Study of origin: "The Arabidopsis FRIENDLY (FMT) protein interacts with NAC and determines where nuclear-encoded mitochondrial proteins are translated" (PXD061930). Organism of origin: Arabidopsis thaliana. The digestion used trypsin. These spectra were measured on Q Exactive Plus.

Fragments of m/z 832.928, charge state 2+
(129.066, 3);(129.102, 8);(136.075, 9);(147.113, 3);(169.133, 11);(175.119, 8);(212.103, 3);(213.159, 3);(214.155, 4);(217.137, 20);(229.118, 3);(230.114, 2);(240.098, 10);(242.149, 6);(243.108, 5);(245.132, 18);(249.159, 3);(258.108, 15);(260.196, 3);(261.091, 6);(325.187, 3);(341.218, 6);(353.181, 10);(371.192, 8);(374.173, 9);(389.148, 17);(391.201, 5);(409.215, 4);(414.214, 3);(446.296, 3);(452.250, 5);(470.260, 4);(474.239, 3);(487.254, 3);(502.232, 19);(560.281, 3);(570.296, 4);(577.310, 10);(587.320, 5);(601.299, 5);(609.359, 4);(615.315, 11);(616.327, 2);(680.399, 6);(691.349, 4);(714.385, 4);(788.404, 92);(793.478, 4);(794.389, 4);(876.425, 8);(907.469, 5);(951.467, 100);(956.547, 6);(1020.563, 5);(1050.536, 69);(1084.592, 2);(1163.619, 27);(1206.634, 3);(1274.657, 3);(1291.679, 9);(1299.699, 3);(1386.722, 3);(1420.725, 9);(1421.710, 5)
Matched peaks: [(175.12, "y1"), (409.22, "y3"), (577.31, "y5"), (691.35, "y6"), (788.40, "y7"), (951.47, "y8"), (1050.54, "y9"), (1163.62, "y10"), (1291.68, "y11"), (1420.73, "y12"), (245.13, "b2"), (374.17, "b3"), (502.23, "b4"), (615.32, "b5"), (714.39, "b6"), (560.28, "y5-NH3"), (1274.66, "y11-NH3"), (217.14, "a2"), (474.24, "a4"), (587.32, "a5"), (212.10, "int(PN)"), (213.16, "int(LV)"), (214.16, "int(QL-CO)"), (230.11, "int(EQ-CO)"), (240.10, "int(EQ-H2O)"), (242.15, "int(QL)"), (258.11, "int(EQ)"), (261.09, "int(ME)"), (341.22, "int(QLV)"), (353.18, "int(EQL-H2O)"), (371.19, "int(EQL)"), (389.15, "int(MEQ)"), (470.26, "int(EQLV)"), (136.08, "imm Y")]
Leading candidate: LMEQLVYPNPAAYR [firm]
PTMs: none
Backbone bonds with an ion: 10 of 13
Observed mass: 1663.841 Da